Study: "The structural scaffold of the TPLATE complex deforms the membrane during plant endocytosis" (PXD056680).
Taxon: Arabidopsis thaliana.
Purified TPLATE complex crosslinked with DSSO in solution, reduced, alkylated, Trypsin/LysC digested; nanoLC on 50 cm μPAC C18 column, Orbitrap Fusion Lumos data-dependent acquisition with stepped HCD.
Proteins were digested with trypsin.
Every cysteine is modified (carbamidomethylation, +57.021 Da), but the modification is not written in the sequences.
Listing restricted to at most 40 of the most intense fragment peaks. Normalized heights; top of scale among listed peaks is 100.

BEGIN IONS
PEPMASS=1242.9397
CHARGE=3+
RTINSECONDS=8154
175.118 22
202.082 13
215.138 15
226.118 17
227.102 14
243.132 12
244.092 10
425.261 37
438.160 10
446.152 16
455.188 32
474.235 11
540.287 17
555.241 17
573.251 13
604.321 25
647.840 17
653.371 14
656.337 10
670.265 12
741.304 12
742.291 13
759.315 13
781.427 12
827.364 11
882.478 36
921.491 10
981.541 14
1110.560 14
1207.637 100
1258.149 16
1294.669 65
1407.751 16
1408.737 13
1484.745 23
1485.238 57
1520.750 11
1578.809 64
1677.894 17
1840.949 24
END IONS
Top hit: ELSNEDAPENNPQFTTVYVGNLSPEVTQLDLHR [0.99]
Mass error: +4.4 ppm | Matched intensity: 89% | Bond coverage: 16 of 32 | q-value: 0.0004 | Neutral mass: 3725.797 Da | Order not fixed by the main ion series: E1-L2, S3-E5, D6-A7, P8-V17, G20-N21, P24-E25, L31-H32
Interpreted peaks:
* 175.118 = y1 +R
* 425.261 = y3 +LH
* 540.287 = y4 +D
* 653.371 = y5 +L
* 781.427 = y6 +Q
* 882.478 = y7 +T
* 981.541 = y8 +V
* 1207.637 = y10 +PE
* 604.321 = y10++
* 1294.669 = y11 +S
* 647.840 = y11++
* 1407.751 = y12 +L
* 1578.809 = y14 +GN
* 1677.894 = y15 +V
* 1840.949 = y16 +Y
* 1484.745 = y26++
* 243.132 = b2 +EL
* 573.251 = b5 +SNE
* 759.315 = b7 +DA
* 555.241 = b5-H2O
* 670.265 = b6-H2O
* 741.304 = b7-H2O
* 742.291 = b7-NH3
* 215.138 = a2
* 202.082 = internal-SN
* 226.118 = internal-PQ
* 227.102 = internal-PE
* 244.092 = internal-NE
* 446.152 = internal-SNED
* 455.188 = internal-PENN
* 474.235 = internal-PQFT
* 1485.238 = y26++ 13C